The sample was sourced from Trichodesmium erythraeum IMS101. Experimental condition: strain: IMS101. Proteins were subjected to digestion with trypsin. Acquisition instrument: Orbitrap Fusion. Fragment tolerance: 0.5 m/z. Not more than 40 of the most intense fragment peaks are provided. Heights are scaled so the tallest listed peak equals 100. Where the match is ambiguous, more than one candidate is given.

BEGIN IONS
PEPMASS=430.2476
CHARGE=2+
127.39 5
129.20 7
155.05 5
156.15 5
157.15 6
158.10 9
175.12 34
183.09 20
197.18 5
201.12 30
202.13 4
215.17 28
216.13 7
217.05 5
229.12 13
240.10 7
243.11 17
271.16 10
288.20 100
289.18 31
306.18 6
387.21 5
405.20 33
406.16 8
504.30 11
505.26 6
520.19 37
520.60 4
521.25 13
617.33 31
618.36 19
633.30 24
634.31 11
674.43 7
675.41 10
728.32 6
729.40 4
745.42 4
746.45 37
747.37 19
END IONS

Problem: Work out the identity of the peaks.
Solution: 175.12: y1; 288.20: y2; 504.30: y4; 617.33: y5; 746.45: y6; 243.11: b2; 157.15: y1-H2O; 158.10: y1-NH3; 271.16: y2-NH3; 728.32: y6-H2O; 215.17: a2; 747.37: y6 isotope

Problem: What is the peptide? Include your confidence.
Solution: IEITDIR (0.99)

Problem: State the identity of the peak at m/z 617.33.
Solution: m/z 617.33: y5, the last 5 residues (ITDIR), charge 1+.

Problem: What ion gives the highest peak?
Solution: m/z 288.20: y2, the last 2 residues (IR), charge 1+.